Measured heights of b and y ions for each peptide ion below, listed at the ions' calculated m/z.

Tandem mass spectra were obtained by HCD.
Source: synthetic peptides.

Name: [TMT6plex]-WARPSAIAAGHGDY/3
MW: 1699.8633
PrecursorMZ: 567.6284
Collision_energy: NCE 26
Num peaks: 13
182.081 26 y1
297.108 6 y2
322.198 16 b3++
354.130 6 y3
491.188 10 y4
506.301 6 b7++
541.819 10 b8++
548.210 3 y5
577.338 16 b9++
605.848 100 b10++
674.378 29 b11++
702.889 6 b12++
760.402 3 b13++

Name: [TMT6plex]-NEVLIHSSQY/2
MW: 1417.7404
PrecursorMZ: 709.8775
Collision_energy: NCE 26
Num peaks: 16
310.140 8 y2
397.172 4 y3
468.279 34 b6++
473.256 8 b2
484.204 6 y4
511.795 43 b7++
555.311 21 b8++
572.324 12 b3
619.341 66 b9++
621.263 36 y5
685.408 40 b4
734.347 10 y6
798.492 100 b5
935.551 32 b6
1022.583 11 b7
1109.615 6 b8

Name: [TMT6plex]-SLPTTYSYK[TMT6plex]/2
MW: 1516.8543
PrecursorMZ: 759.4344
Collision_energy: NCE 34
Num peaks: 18
317.202 95 b1
376.276 37 y1
430.286 100 b2
527.339 4 b3
539.339 23 y2
544.795 4 y7++
601.337 4 y8++
626.371 37 y3
628.387 10 b4
729.434 12 b5
789.434 23 y4
890.482 15 y5
892.498 8 b6
979.530 7 b7
991.530 8 y6
1088.583 71 y7
1142.593 2 b8
1201.667 9 y8

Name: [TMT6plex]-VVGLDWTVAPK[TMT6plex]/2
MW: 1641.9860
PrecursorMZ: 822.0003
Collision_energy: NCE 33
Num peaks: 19
329.239 37 b1
376.276 12 y1
428.307 24 b2
473.328 100 y2
485.328 13 b3
544.366 38 y3
598.413 14 b4
643.434 12 y4
713.440 48 b5
744.482 13 y5
899.519 10 b6
930.561 25 y6
1000.567 15 b7
1045.588 8 y7
1099.635 16 b8
1158.672 2 y8
1170.672 26 b9
1215.693 11 y9
1314.762 9 y10

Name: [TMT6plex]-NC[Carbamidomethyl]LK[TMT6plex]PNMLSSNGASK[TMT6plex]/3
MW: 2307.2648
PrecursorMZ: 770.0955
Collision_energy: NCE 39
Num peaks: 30
344.213 31 b1
376.276 35 y1
463.308 60 y2
487.797 98 b4++
504.244 40 b2
534.345 18 y3
536.323 4 b5++
591.366 55 y4
593.344 100 b6++
617.328 33 b3
658.865 73 b7++
705.409 28 y5
715.407 54 b8++
758.923 30 b9++
792.441 41 y6
802.439 11 b10++
846.479 19 y12++
859.460 11 b11++
879.473 73 y7
887.971 15 b12++
903.021 6 y13++
923.489 8 b13++
974.586 34 b4
983.037 8 y14++
992.557 24 y8
1123.598 12 y9
1185.681 5 b6
1237.641 7 y10
1334.694 47 y11
1429.806 4 b8

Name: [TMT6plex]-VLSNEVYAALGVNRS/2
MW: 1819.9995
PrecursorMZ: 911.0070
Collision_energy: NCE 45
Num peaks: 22
262.151 10 y2
329.239 100 b1
376.194 7 y3
442.323 36 b2
475.262 3 y4
529.355 17 b3
532.284 9 y5
643.398 24 b4
645.368 6 y6
716.405 5 y7
772.440 64 b5
787.442 7 y8
871.509 32 b6
950.505 7 y9
1034.572 8 b7
1049.574 7 y10
1105.609 6 b8
1176.646 3 b9
1178.616 3 y11
1292.659 4 y12
1379.691 2 y13
1492.775 2 y14